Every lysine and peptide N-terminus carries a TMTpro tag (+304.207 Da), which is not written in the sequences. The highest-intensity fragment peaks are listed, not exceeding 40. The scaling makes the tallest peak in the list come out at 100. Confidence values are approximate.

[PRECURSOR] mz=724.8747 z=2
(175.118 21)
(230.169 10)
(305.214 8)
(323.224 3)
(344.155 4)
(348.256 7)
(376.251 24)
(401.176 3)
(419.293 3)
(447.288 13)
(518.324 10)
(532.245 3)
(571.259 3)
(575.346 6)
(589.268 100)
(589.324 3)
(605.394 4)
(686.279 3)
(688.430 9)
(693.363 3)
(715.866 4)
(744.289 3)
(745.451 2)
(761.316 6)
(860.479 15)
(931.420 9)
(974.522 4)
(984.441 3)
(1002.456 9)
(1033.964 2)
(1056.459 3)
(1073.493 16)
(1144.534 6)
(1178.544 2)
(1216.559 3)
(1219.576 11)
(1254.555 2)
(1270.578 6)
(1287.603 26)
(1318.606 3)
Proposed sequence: AAAGLGDGGGGGER - 0.99
Elemental formula: C52[13C]7H98N18[15N]2O22 | Calculated mass: 1447.7340 Da | Mass error: +0.6 ppm | Matched intensity: 78% | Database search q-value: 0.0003 | Source protein: RUN and FYVE domain-containing protein 1 (Rufy1, Q8BIJ7) | Residues: 93-106 | Neutral mass: 1447.735 Da | Order taken from the database: G10-E13
Ions assigned: y1 175.118 | y6 532.245 | y7 589.268 | y9 761.316 | y11 931.420 | y12 1002.456 | y13 1073.493 | b1 376.251 | b2 447.288 | b3 518.324 | b4 575.346 | b5 688.430 | b6 745.451 | b7 860.479 | b9 974.522 | y3-17 344.155 | y4-17 401.176 | y7-18 571.259 | y8-18 686.279 | y9-17 744.289 | y12-18 984.441 | y13-17 1056.459 | a1 348.256 | a2 419.293 | prec-18^2 715.866 | intact tag 305.214

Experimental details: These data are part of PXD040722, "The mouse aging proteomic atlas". The sample is from Mus musculus. Cleaved with trypsin. Acquired on Orbitrap Fusion Lumos.